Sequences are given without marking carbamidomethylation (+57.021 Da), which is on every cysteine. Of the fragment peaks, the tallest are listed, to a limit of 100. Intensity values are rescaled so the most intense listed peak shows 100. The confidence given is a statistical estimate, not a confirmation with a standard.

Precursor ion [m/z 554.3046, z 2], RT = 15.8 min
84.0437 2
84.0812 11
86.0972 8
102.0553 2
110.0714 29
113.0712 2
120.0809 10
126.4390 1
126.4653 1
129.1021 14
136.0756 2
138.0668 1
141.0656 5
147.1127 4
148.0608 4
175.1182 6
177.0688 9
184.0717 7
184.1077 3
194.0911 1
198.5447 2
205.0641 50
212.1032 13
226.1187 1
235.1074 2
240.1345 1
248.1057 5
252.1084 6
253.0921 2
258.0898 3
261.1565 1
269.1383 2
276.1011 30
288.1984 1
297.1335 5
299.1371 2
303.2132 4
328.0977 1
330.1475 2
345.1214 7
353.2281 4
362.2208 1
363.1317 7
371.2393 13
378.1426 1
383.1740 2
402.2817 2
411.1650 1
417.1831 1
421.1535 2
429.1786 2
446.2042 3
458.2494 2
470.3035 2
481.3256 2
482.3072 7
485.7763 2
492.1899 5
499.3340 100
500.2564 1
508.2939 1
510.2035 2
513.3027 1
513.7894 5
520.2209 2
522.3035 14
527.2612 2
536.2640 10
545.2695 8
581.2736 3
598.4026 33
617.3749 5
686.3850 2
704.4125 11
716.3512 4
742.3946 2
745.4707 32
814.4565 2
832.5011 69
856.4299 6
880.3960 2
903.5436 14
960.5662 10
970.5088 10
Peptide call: M[+15.9949]GASFVPVRK [99%]
Theoretical neutral mass: 1106.5907 Da; Precursor error: +3.6 ppm; Intensity explained: 72%; Cleavages seen: 9 of 9; Source protein: adenine phosphoribosyltransferase (SMACR_04987, A0A8S8ZF45); Location: 124-133; Protein's organism: Sordaria macrospora; Neutral mass: 1106.595 Da; Residues the ladder does not order: none
Ion assignments: imm. K-17 84.0812, imm. F 120.0809, y1-18 129.1021, b2-64 141.0656, y1 147.1127, a2 177.0688, b2 205.0641, b3-64 212.1032, int. SF 235.1074, a3 248.1057, b3-18 258.0898, b3 276.1011, b4-64 299.1371, y2 303.2132, b4-18 345.1214, int. PVR 353.2281, b4 363.1317, y3 402.2817, b5-64 446.2042, y4-18 481.3256, y4-17 482.3072, b5-18 492.1899, y4 499.3340, b5 510.2035, parent-64^2 522.3035, b6-64 545.2695, y5 598.4026, y6 745.4707, y7 832.5011, y8 903.5436, y9 960.5662

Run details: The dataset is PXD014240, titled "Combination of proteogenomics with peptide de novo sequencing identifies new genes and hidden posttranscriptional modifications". Derived from Sordaria macrospora. Protease for the digest: trypsin.